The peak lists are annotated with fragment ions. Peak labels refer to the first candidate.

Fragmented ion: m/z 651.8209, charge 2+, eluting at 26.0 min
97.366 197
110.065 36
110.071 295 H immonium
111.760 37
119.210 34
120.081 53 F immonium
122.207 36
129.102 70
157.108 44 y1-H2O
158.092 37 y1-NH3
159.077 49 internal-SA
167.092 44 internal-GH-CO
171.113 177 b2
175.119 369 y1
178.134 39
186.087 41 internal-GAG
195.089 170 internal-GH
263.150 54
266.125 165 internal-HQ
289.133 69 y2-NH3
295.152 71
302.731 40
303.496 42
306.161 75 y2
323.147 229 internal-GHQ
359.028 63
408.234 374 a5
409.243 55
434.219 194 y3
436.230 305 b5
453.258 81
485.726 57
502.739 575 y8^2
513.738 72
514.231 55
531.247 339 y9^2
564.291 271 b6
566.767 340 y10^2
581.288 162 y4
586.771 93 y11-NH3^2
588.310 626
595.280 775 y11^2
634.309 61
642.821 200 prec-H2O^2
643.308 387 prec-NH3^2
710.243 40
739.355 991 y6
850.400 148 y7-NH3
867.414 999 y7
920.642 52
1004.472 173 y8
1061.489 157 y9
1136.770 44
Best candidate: IGAGHQSAFQMR (prob. 0.99)
Modifications: none | Share of listed intensity explained: 82% | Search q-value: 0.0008 | Species: Paracoccus denitrificans | Specificity: one end was not made by the enzyme

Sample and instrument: Sample organism: Paracoccus denitrificans SD1. The sample: material: cells. Protease: trypsin. Note that the data were acquired on Orbitrap Exploris 480 with HCD fragmentation.